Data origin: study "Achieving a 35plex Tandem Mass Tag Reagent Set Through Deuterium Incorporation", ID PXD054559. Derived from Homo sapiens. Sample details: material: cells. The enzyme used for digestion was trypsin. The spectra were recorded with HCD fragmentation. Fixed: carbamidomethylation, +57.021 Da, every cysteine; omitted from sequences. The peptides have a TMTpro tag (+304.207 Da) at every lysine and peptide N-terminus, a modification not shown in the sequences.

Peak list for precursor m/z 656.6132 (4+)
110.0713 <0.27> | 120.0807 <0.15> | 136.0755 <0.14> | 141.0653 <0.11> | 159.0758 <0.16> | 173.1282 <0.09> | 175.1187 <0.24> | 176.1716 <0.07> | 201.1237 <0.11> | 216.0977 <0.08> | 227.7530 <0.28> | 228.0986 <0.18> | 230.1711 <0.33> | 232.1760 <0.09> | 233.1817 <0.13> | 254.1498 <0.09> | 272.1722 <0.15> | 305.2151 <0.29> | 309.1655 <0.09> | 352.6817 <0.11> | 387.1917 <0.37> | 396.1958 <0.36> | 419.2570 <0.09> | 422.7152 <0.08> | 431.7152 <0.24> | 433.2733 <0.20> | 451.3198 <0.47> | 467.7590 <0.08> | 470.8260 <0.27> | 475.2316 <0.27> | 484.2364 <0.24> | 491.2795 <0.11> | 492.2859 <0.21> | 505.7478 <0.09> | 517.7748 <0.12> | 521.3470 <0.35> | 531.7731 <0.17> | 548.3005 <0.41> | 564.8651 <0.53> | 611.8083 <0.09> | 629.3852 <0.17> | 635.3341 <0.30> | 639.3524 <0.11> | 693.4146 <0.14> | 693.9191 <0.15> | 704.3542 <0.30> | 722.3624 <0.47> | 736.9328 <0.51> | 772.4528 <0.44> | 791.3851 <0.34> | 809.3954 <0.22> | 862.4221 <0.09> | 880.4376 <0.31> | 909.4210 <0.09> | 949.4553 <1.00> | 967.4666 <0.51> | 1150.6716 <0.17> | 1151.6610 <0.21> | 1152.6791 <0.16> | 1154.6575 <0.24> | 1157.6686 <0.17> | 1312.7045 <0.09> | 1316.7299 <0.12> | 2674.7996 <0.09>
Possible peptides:
1. QDSSSASLASAGESTGKK (99%)
Modified residues: only the fixed ones | Formula: C91[13C]21H190N24[15N]6O40 | Precursor error: -1.7 ppm | Matched intensity: 56% | Source protein: NK-tumor recognition protein (NKTR, P30414) | Protein's organism: Homo sapiens | Neutral mass: 2622.424 Da | Order not shown by the fragments: A11-G12, G16-K17
Peak identities: 949.4553 (b7-H2O), 564.8651 (y5 2+), 736.9328 (y9 2+), 967.4666 (b7), 722.3624 (b4), 451.3198 (y1), 772.4528 (y10 2+), 548.3005 (b2), 521.3470 (y4 2+), 791.3851 (b5-H2O), 880.4376 (b6), 635.3341 (b3), 704.3542 (b4-H2O), 305.2151 (intact tag), 470.8260 (y3 2+), 809.3954 (b5), 433.2733 (b1), 629.3852 (y6 2+), 159.0758 (int(SA)), 693.9191 (y8 2+ isotope), 693.4146 (y8 2+), 201.1237 (int(SL)), 141.0653 (int(SA-H2O)), 173.1282 (int(SL-CO)), 862.4221 (b6-H2O), 216.0977 (int(SAG))